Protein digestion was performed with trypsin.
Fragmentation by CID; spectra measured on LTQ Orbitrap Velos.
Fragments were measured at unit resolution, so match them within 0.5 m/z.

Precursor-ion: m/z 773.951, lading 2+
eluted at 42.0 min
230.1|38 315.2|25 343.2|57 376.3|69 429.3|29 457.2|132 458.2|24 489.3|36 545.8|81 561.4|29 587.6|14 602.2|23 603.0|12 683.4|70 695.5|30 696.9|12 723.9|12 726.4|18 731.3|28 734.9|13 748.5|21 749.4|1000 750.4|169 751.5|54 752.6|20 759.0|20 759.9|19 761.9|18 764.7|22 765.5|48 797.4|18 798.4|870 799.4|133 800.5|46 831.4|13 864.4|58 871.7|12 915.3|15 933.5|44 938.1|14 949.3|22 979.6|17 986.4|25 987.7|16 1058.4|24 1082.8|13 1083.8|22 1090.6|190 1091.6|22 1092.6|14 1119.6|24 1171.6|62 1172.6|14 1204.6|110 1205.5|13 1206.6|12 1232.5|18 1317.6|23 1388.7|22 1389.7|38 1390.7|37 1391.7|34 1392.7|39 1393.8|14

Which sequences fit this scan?
[TMT6plex]-LNPEDPYLK[TMT6plex] (confidence 0.99)

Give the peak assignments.
y1 (376.3), y2 (489.3), y4 (749.4), y5 (864.4), y7 (1090.6), y7(2+) (545.8), y8 (1204.6), b1 (343.2), b2 (457.2), b4 (683.4), b5 (798.4), b7 (1058.4), b8 (1171.6), a1 (315.2), a2 (429.3), b2+i (458.2), y4+i (750.4), b5+i (799.4), y7+i (1091.6), b8+i (1172.6), y8+i (1205.5)

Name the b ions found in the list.
b1, b2, b4, b5, b7 and b8.

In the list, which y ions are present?
y1, y2, y4, y5, y7 and y8.